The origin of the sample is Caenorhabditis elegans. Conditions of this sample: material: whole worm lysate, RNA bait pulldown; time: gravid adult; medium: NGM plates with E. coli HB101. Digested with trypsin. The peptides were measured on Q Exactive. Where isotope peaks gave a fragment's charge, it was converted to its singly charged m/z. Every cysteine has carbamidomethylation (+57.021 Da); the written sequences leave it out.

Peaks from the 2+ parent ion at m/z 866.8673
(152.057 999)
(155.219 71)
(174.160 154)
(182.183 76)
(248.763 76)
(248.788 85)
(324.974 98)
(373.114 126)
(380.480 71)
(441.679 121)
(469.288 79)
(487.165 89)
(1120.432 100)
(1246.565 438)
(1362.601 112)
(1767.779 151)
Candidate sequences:
- NPCDPQYFQSFDSK	0.60
- something unlisted	0.40
Observed mass: 1731.720 Da
Interpreted peaks:
m/z 487.165: b(4)
m/z 1246.565: y(10)